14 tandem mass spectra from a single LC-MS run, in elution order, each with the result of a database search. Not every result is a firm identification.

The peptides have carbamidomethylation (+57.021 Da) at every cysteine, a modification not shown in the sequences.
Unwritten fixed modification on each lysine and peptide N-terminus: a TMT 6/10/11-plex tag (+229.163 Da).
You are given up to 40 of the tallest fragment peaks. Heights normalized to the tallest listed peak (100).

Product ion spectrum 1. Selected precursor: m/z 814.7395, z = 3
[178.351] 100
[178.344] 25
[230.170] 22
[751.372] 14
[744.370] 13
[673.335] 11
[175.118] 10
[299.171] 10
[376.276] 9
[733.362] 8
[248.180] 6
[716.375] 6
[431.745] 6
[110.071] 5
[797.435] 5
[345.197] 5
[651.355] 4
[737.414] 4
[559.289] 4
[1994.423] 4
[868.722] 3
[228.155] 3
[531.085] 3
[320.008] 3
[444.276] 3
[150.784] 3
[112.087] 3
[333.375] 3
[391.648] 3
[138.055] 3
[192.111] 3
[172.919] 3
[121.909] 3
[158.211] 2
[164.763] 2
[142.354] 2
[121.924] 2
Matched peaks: nothing assigned
Top hit: no peptide assigned
Observed mass: 2441.197 Da

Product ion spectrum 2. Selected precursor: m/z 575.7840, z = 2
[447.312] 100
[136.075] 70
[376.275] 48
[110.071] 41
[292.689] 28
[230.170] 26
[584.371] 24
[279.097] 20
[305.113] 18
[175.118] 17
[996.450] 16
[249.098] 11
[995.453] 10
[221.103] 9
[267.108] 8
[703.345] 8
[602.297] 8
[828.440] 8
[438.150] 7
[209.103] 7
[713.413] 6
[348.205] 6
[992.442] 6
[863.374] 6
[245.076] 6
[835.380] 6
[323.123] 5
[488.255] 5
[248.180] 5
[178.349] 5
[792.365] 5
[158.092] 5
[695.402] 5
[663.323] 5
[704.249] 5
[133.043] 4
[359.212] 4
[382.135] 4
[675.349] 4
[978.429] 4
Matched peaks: 133.043 [immonium C(cam)]; 158.092 [y(1)-NH3]; 175.118 [y(1)]; 230.170 [tag ion]; 359.212 [b(1)]; 488.255 [b(2)]; 602.297 [b(3)]; 663.323 [y(5)]; 675.349 [a(4)]; 703.345 [b(4)]; 792.365 [y(6)]; 835.380 [a(5)]; 863.374 [b(5)]
Top hit: EENTCLR
Certainty: 90%
Modifications: only the fixed ones | Share of listed intensity explained: 18% | Backbone bonds with an ion: 6 of 6 | Protein: Sortilin-related receptor (Sorl1, O88307) | Observed mass: 1149.553 Da | Order not fixed by the main ion series: none

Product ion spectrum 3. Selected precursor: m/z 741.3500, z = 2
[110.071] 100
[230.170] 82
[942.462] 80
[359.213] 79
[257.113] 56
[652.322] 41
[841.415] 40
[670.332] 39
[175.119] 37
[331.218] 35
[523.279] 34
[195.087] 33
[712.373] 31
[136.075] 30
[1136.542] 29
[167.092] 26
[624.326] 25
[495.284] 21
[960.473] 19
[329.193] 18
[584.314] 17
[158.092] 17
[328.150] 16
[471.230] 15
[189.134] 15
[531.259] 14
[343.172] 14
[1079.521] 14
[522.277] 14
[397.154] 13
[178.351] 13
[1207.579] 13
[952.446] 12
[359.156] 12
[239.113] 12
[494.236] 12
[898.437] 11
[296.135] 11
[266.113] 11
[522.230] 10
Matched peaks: nothing assigned
Top hit: none found
Observed mass: 1480.685 Da

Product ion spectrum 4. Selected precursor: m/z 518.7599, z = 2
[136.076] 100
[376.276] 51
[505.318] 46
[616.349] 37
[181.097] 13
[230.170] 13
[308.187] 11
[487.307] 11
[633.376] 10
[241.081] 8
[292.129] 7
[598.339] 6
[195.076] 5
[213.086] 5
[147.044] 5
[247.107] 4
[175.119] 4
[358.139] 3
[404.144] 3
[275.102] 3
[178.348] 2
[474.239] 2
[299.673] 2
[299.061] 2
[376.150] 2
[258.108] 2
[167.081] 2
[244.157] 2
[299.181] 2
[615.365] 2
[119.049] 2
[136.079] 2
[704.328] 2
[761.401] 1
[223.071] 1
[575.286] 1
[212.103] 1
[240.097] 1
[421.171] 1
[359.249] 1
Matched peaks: nothing assigned
Top hit: no peptide assigned
Observed mass: 1035.505 Da

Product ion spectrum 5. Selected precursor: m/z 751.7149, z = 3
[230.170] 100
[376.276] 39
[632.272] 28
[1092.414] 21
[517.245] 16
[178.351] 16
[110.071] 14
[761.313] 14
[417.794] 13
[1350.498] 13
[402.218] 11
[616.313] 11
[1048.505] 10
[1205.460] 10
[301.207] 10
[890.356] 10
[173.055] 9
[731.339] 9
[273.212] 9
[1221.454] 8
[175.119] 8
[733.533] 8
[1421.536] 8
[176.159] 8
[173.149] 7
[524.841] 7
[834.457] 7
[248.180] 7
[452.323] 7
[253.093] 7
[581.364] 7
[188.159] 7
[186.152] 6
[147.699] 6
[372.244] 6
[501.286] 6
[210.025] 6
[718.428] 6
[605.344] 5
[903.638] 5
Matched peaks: 230.170 [tag ion]; 376.276 [y(1)]; 402.218 [b(2)]; 452.323 [y(4)++]; 517.245 [b(3)]; 581.364 [y(6)++]; 632.272 [b(4)]; 733.533 [y(2)]; 761.313 [b(5)]; 890.356 [b(6)]; 903.638 [y(4)]; 1092.414 [b(8)]; 1221.454 [b(9)]; 1350.498 [b(10)]; 1421.536 [b(11)]
Top hit: GDDDEESDEEAVKK
Certainty: 99%
Modifications: only the fixed ones | Share of listed intensity explained: 58% | Backbone bonds with an ion: 11 of 13 | Observed mass: 2252.123 Da | Order not fixed by the main ion series: G1-D2, S7-D8

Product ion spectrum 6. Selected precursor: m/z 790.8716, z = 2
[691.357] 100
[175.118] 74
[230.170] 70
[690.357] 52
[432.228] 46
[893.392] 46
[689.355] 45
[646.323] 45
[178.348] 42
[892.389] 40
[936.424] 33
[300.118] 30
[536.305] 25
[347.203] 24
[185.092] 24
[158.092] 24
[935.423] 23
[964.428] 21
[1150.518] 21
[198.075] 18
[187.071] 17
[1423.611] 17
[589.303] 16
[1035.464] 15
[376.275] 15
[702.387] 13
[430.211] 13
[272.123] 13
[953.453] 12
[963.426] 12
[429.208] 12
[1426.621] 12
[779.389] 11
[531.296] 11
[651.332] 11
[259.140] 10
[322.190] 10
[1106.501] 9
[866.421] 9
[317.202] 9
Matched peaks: 158.092 [y(1)-NH3]; 175.118 [y(1)]; 230.170 [tag ion]; 259.140 [y(2)-NH3]; 272.123 [int(AAE)]; 317.202 [b(1)]; 347.203 [y(3)]; 432.228 [b(2)]; 531.296 [b(3)]; 646.323 [b(4)]; 689.355 [y(7)]; 892.389 [b(6)]; 893.392 [b(6) M+1]; 935.423 [y(9)]; 963.426 [b(7)]
Top hit: SDVDMDAAAEATR
Certainty: 99%
Modifications: only the fixed ones | Share of listed intensity explained: 47% | Backbone bonds with an ion: 8 of 12 | Observed mass: 1579.729 Da | Order not fixed by the main ion series: M5-D6, A8-E10, A11-T12

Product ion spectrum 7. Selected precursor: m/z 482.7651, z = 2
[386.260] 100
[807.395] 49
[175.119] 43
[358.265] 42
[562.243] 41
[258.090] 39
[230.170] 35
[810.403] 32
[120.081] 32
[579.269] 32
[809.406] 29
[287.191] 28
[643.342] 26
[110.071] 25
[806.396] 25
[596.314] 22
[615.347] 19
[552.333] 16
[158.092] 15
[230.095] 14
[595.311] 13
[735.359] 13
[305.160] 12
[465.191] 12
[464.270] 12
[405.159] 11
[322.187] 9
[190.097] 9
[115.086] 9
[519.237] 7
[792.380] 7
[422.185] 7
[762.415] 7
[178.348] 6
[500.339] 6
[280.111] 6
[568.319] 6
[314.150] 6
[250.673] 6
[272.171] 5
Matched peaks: nothing assigned
Top hit: no peptide assigned
Observed mass: 963.516 Da

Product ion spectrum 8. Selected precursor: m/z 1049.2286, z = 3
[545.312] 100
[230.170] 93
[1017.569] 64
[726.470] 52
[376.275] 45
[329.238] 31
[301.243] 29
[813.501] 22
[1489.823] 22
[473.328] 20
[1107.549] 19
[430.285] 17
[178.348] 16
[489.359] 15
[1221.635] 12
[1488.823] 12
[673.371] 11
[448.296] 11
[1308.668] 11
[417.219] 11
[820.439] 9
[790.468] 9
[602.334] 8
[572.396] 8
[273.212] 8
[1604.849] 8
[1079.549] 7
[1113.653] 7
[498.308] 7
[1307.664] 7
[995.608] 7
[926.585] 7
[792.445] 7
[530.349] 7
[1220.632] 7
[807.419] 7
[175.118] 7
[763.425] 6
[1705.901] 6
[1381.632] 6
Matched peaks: nothing assigned
Top hit: unknown
Observed mass: 3144.664 Da

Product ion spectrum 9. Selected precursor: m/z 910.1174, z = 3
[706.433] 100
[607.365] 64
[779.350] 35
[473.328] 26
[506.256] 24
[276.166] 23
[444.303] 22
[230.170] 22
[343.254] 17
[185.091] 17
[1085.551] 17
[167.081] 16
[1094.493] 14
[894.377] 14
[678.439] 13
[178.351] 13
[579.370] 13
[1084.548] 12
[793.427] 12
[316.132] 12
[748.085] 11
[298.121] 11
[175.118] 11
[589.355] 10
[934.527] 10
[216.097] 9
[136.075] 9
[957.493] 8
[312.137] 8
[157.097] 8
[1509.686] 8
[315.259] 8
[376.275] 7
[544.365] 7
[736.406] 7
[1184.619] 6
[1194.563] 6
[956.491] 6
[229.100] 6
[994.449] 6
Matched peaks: 136.075 [immonium Y]; 157.097 [int(PS-CO)]; 167.081 [int(PS-H2O)]; 175.118 [y(1)]; 185.091 [int(PS)]; 216.097 [int(TGG)]; 229.100 [int(PM)]; 230.170 [tag ion]; 276.166 [y(2)]; 298.121 [int(PSM-H2O)]; 315.259 [a(1)]; 316.132 [int(PSM)]; 343.254 [b(1)]; 444.303 [b(2)]; 506.256 [y(4)]; 579.370 [a(3)]; 589.355 [b(3)-H2O]; 607.365 [b(3)]; 678.439 [a(4)]; 706.433 [b(4)]; 779.350 [y(7)]; 894.377 [y(8)]; 934.527 [b(6)]; 1094.493 [y(10)]
Top hit: ITYVPMTGGAPSMVTVDGTDTETR
Certainty: 90%
Modifications: only the fixed ones | Share of listed intensity explained: 75% | Backbone bonds with an ion: 11 of 23 | Protein: Tenascin (Tnc, Q80YX1) | Observed mass: 2727.330 Da | Order not fixed by the main ion series: P5-M6, T7-V14, T15-V16, G18-D20, T21-E22
Probably mixed in: LYTEGYQVPPGATYTAIEAPK (3+, m/z 909.82): 376.275 [y(1)]; 473.328 [y(2)]; 544.365 [y(3)]; 736.406 [b(4)]; 793.427 [b(5)]; 956.491 [b(6)]; 1084.548 [b(7)]

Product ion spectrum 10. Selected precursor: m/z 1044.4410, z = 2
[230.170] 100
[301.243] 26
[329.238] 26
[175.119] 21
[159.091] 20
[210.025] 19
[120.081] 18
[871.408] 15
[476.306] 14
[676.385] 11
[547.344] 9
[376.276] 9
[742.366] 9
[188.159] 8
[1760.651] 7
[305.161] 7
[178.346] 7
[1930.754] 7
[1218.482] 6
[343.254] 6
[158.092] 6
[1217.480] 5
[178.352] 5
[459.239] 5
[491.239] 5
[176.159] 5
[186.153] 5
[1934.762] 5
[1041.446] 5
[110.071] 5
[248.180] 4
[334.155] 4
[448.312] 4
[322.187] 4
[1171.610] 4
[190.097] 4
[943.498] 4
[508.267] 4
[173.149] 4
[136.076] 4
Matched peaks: nothing assigned
Top hit: unidentified
Observed mass: 2086.867 Da

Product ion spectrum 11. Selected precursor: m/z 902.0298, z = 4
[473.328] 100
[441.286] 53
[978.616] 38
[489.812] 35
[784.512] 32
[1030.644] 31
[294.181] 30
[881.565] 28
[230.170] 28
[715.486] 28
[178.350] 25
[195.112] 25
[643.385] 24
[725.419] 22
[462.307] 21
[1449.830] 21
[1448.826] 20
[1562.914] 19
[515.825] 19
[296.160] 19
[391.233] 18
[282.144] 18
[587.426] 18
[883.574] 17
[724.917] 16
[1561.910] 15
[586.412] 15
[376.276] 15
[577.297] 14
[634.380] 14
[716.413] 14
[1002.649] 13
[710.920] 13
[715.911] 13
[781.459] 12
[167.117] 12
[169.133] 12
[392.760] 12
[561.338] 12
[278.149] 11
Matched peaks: 167.117 [int(PP-CO)]; 195.112 [int(PP)]; 230.170 [tag ion]; 278.149 [int(PPT-H2O)]; 282.144 [int(PPS)]; 294.181 [int(PPV)]; 296.160 [int(PPT)]; 376.276 [y(1)]; 391.233 [int(PPVP)]; 392.760 [y(5)++]; 441.286 [y(6)++]; 473.328 [y(2)]; 489.812 [y(7)++]; 515.825 [b(5)++]; 577.297 [int(PPSPPT)]; 586.412 [y(3)]; 587.426 [b(1)]; 634.380 [b(8)-H2O++]; 643.385 [b(8)++]; 715.486 [b(2)]; 715.911 [b(9)-H2O++]; 716.413 [b(9)-H2O++ M+1]; 724.917 [b(9)++]; 725.419 [b(9)++ M+1]; 781.459 [b(10)++]; 784.512 [y(5)]; 881.565 [y(6)]; 883.574 [b(4)]; 978.616 [y(7)]; 1002.649 [a(5)]; 1030.644 [b(5)]; 1448.826 [b(9)]; 1449.830 [b(9) M+1]; 1561.910 [b(10)]; 1562.914 [b(10) M+1]
Top hit: KQPAFPASYIPPSPPTPPVPVPPPTLPK
Certainty: 90%
Modifications: only the fixed ones | Share of listed intensity explained: 91% | Backbone bonds with an ion: 13 of 27 | Protein: Ras-associated and pleckstrin homology domains-containing protein 1 (RAPH1, Q70E73) | Observed mass: 3604.090 Da | Order not fixed by the main ion series: P3-A4, P6-S8, P11-V21, P24-T25

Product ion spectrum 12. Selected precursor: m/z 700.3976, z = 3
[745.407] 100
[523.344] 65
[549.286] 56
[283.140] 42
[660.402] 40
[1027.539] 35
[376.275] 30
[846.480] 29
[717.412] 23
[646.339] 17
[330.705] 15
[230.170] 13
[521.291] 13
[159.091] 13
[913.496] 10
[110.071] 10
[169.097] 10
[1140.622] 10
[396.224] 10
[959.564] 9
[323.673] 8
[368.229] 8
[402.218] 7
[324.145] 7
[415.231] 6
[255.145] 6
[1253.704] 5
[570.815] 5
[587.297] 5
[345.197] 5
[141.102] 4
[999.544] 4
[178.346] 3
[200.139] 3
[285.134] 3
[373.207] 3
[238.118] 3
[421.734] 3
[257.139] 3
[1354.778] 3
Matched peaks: 110.071 [immonium H]; 141.102 [int(PA-CO)]; 159.091 [immonium W]; 169.097 [int(PA)]; 230.170 [tag ion]; 257.139 [int(HF-CO)]; 283.140 [int(PAN)]; 285.134 [int(HF)]; 324.145 [int(WH)]; 330.705 [y(3)++]; 345.197 [b(1)]; 376.275 [y(1)]; 396.224 [int(PANI)]; 402.218 [b(2)]; 415.231 [y(4)-NH3++]; 521.291 [a(3)]; 523.344 [y(2)]; 549.286 [b(3)]; 646.339 [b(4)]; 660.402 [y(3)]; 717.412 [a(5)]; 745.407 [b(5)]; 846.480 [y(4)]; 913.496 [b(7)]; 959.564 [y(5)]; 999.544 [a(8)]; 1027.539 [b(8)]; 1140.622 [b(9)]; 1253.704 [b(10)]; 1354.778 [y(9)]
Top hit: DGFPVPANIIWHFK
Certainty: 99%
Modifications: only the fixed ones | Share of listed intensity explained: 93% | Backbone bonds with an ion: 12 of 13 | Protein: Polypeptide N-acetylgalactosaminyltransferase 4 (GALNT4, Q8N4A0) | Observed mass: 2098.171 Da | Order not fixed by the main ion series: P6-A7

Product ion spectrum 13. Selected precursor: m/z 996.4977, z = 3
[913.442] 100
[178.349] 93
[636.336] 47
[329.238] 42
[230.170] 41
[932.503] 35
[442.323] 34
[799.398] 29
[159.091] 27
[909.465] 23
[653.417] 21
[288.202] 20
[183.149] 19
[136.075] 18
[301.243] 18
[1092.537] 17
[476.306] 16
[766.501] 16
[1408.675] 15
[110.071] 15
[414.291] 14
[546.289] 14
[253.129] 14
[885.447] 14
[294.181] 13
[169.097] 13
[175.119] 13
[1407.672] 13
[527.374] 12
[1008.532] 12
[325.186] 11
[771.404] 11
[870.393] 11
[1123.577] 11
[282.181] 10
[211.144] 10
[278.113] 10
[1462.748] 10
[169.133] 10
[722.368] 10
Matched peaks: nothing assigned
Top hit: none found
Observed mass: 2986.471 Da

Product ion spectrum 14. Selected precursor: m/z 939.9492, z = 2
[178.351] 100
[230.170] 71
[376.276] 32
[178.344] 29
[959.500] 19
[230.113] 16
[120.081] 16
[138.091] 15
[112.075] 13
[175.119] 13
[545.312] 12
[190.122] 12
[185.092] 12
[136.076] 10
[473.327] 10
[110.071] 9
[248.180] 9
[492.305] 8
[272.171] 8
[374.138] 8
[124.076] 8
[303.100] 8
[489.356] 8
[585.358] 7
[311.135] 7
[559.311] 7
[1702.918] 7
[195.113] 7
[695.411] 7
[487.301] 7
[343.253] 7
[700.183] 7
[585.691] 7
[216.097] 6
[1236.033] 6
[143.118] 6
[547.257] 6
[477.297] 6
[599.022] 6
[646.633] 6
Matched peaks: nothing assigned
Top hit: no reliable match
Observed mass: 1877.884 Da

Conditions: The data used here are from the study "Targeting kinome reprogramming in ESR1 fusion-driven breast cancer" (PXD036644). The study covers Homo sapiens and Mus musculus. Sample conditions: material: patient-derived xenograft tumor; clinical group: ER-positive breast cancer; fraction: 04. Proteins were digested with trypsin. Setup: LTQ Orbitrap, HCD.